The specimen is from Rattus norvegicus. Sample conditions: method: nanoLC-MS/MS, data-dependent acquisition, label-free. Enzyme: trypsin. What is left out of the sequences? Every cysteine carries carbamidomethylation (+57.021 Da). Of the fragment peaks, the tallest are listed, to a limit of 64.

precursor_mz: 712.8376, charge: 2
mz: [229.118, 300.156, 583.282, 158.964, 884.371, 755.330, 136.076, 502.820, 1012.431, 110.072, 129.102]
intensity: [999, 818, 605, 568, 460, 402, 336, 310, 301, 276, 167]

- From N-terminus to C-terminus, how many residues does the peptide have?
  13 residues long.

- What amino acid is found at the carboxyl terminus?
  Arginine (R).

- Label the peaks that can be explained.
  {"immonium Y": 136.076, "b2": 229.118, "b3": 300.156, "y5": 583.282, "y7": 755.330, "y8": 884.371, "y9": 1012.431}

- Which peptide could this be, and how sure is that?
  - LDALQEGDSGTYR (0.99)

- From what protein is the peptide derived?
  Endothelial cell-selective adhesion molecule (Esam, Q6AYD4), residues 116 to 128.